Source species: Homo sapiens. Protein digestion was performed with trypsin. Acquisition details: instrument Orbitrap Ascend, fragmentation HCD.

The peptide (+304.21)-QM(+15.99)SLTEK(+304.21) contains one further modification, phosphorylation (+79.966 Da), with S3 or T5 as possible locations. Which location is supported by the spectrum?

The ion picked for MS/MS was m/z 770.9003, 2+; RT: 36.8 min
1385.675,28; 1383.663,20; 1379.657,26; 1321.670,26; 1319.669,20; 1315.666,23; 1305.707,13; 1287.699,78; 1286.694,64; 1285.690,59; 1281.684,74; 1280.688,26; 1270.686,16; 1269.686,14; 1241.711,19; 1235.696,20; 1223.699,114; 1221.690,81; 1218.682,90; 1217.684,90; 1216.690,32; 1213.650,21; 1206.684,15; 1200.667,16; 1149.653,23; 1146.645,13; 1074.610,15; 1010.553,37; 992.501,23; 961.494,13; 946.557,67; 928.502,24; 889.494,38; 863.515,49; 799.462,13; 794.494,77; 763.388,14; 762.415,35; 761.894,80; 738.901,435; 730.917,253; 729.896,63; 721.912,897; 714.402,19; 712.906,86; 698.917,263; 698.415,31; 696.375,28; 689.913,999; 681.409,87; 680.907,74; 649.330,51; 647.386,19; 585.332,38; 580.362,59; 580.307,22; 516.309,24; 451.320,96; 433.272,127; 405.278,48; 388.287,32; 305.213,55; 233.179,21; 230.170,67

For y3 at 681.409 and y4 at 794.494, S3 gives a match and placement on T5 gives none. The modification resides on S3; written in full, (+304.21)-QM(+15.99)S(+79.97)LTEK(+304.21).

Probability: 99%
Peak annotations: 451.320 y1 | 580.362 y2 | 681.409 y3 | 794.494 y4 | 961.494 y5 | 433.272 b1 | 580.307 b2 | 863.515 y5-H3PO4 | 1010.553 y6-H3PO4 | 516.309 b2-CH4SO | 649.330 b3-H3PO4 | 762.415 b4-H3PO4 | 992.501 b6-H3PO4 | 405.278 a1 | 721.912 parent-H3PO4^2+ | 738.901 parent-CH4SO^2+ | 761.894 parent-H2O^2+ | 305.213 whole tag